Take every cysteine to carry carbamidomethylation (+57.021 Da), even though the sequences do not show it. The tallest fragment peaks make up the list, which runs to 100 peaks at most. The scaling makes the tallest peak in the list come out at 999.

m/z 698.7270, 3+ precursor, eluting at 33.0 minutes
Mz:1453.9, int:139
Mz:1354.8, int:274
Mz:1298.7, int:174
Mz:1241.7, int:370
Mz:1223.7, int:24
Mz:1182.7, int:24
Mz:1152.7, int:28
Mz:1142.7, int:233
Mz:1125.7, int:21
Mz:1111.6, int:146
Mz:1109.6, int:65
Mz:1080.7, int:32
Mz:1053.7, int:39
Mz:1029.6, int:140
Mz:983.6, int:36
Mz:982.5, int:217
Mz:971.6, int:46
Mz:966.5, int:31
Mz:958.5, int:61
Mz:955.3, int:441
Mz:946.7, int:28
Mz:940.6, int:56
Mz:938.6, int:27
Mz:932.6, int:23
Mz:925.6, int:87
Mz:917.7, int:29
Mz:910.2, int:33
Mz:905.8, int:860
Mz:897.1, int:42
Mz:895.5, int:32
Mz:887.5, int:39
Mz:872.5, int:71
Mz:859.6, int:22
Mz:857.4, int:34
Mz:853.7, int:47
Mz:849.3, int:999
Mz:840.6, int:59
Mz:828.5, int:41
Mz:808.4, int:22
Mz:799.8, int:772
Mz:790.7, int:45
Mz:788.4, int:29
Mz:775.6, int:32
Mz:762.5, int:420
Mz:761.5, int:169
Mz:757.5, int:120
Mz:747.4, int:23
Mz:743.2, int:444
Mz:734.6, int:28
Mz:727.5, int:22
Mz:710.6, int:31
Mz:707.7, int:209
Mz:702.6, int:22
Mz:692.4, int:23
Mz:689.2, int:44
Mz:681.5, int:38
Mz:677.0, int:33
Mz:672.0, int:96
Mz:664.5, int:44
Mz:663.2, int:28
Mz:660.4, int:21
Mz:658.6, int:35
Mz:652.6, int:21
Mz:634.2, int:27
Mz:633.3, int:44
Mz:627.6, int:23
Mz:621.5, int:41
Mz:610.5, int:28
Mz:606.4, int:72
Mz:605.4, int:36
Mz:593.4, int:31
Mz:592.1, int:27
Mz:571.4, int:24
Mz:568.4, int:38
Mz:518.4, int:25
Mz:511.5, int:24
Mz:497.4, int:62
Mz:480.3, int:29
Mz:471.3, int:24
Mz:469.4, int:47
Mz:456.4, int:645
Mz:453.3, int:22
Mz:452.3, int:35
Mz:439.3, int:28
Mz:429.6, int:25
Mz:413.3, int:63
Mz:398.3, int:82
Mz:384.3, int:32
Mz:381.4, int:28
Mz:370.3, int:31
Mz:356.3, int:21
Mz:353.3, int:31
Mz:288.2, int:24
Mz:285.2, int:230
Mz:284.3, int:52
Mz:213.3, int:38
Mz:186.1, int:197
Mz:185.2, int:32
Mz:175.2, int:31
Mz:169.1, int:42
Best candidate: GQVIVIAATNRVDSVDPALR
Confidence in the match: 99%
PTMs: none
Chemical formula: C90H156N28O29
Theoretical neutral mass: 2093.1593 Da
Precursor mass error: -0.1 ppm
Intensity explained: 64%
Backbone bonds with an ion: 15 of 19
Precursor neutral mass: 2093.159 Da
Assignments:
169.1  b2-NH3
175.2  y1
186.1  b2
285.2  b3
288.2  y2
398.3  b4
439.3  y4-NH3
456.4  y4
480.3  b5-NH3
497.4  b5
571.4  y5
610.5  b6
621.5  y11 2+
664.5  b7-NH3
672.0  y12 2+
681.5  b7
707.7  y13 2+
743.2  y14 2+
757.5  y7
762.5  b15 2+
799.8  y15 2+
849.3  y16 2+
853.7  b9
872.5  y8
905.8  y17 2+
955.3  y18 2+
971.6  y9
1241.7  y11

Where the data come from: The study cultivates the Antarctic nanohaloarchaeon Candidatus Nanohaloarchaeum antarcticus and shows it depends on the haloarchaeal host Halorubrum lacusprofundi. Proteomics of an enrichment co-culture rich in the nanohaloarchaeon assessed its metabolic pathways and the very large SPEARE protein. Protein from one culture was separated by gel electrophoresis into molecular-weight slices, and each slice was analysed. Sample conditions: run type: fraction series; organism: Candidatus Nanohaloarchaeum antarcticus with Halorubrum lacusprofundi (enrichment co-culture); material: cells (whole cell protein extract); extract: SDS-PAGE gel slice, in-gel trypsin digest; fraction: gel slice 95-175 kDa. Enzyme used for proteolysis: trypsin. The mass spectrometer used for acquisition was Orbitrap Fusion Lumos. Low-resolution MS/MS; allow 0.5 m/z on fragment masses.